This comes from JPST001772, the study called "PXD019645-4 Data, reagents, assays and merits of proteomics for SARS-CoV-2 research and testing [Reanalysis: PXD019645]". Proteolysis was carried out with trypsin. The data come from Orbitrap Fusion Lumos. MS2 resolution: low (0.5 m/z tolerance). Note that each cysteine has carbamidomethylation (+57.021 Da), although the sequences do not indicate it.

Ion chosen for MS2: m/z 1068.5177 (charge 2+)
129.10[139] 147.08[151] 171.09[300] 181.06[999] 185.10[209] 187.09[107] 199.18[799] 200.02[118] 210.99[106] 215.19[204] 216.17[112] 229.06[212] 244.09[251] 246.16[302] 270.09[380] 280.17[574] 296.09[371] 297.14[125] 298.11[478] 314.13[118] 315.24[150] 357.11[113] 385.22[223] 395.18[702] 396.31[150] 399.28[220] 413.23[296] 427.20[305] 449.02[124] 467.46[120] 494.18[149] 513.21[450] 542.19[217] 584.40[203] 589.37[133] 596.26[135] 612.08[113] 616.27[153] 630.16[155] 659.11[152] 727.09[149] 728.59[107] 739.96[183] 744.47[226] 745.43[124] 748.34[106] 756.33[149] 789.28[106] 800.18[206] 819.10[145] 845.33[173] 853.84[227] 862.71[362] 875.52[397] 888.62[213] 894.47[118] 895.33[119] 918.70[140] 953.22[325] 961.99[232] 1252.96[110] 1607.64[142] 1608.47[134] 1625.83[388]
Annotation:
129.10	y1-H2O
147.08	y1
187.09	a2
215.19	b2
246.16	y2
385.22	a4
395.18	b4-H2O
396.31	b4-H2O iso1
413.23	b4
494.18	b5-H2O
744.47	y6
745.43	y6 iso1
748.34	y12^2
862.71	y14^2
875.52	y7
Assignment: VDPTVENEETFMNRVEVK
Match probability: 99%
Competing matches: -
Modified residues: none | Elemental formula: C91H146N24O33S | Monoisotopic mass: 2135.0205 Da | Bond coverage: 7 of 17